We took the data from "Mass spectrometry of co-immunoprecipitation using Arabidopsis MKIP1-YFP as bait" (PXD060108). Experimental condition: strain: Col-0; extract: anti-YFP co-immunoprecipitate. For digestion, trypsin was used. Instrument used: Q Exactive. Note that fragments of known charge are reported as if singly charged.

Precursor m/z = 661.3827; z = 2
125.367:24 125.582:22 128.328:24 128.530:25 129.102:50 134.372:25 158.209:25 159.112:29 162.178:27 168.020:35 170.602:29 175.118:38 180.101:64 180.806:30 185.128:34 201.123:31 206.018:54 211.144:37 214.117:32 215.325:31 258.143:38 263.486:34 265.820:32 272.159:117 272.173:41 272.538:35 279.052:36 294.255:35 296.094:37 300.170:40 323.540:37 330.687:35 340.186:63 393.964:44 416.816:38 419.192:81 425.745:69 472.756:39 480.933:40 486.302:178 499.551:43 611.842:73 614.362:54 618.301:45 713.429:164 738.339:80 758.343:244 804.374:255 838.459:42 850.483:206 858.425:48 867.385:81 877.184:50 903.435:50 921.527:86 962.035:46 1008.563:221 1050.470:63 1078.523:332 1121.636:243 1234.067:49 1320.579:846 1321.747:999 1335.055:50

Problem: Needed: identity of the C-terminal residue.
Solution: R, arginine.

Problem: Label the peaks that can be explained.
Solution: y1 = 175.118, b2 = 201.123, internal-LSA = 272.159, y7++ = 425.745, y4 = 486.302, y11++ = 611.842, y5 = 614.362, y6 = 713.429, y7 = 850.483, y8 = 921.527, y9 = 1008.563, y10 = 1121.636, p = 1321.747

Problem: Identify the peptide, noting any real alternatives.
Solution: VTLSAHVQPITR
Confidence in the match: firm
Lower-ranked matches: none in contention